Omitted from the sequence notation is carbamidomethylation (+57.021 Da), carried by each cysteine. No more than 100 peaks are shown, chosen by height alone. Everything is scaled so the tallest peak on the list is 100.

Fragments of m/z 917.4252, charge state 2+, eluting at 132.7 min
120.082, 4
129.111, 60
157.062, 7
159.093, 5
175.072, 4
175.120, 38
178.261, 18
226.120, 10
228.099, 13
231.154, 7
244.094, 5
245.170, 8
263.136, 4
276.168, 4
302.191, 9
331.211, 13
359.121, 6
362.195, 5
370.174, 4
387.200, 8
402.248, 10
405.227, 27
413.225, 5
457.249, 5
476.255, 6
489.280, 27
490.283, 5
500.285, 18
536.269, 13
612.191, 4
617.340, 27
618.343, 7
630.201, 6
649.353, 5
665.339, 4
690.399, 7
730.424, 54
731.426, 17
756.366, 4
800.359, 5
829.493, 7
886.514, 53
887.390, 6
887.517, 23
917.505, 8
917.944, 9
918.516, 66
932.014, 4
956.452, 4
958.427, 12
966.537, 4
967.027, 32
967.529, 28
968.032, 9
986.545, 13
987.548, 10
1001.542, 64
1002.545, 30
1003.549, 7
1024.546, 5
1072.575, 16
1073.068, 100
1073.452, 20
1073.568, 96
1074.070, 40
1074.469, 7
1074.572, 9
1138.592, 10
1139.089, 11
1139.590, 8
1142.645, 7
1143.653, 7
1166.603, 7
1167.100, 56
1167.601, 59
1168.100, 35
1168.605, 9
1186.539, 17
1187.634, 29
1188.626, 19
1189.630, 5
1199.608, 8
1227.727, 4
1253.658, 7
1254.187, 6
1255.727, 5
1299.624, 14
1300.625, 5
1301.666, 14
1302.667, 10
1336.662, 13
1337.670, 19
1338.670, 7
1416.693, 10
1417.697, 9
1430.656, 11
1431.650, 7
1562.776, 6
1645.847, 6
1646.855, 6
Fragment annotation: y1+ = 175.12, y3+ = 331.21, y4+ = 402.25, y5+ = 489.28, y6+ = 617.34, y7+ = 730.42, y8+ = 829.49, y9+ = 886.51, y10+ = 1001.54, y12+ = 1301.67, y13+ = 1416.69, b2+ = 175.07, b2-H2O+ = 157.06, b3-H2O+ = 228.10, b7-NH3+ = 630.20, int. AGD = 244.09, int. AGDD = 359.12, imm W = 159.09, y5+ isotope = 490.28, y6+ isotope = 618.34, y7+ isotope = 731.43, y9+ isotope = 887.52, y10+ isotope = 1002.55, y10+ 2nd isotope = 1003.55, y12+ isotope = 1302.67, y13+ isotope = 1417.70
First choice: SSAGDDNWDGVLQSAGVR - 99%
Mods: none | Error: +3.8 ppm | Explained intensity: 29% | Bond coverage: 12 of 17 | From protein: Hypothetical conserved protein (RHE_CH03157, Q2K5G3) | Location: 26-43 | Stretches of unproven order: A3-D5, N7-W8, G16-V17

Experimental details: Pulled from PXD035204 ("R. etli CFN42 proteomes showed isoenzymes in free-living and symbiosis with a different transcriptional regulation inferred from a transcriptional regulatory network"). This sample is of Rhizobium etli CFN 42 origin. Conditions of this sample: strain: CFN42; material: bacteroids from root nodules; setting: symbiosis with Phaseolus vulgaris; time: 18 days post-inoculation. Peptides were produced with trypsin as the protease. Spectra were recorded on LTQ using HCD fragmentation.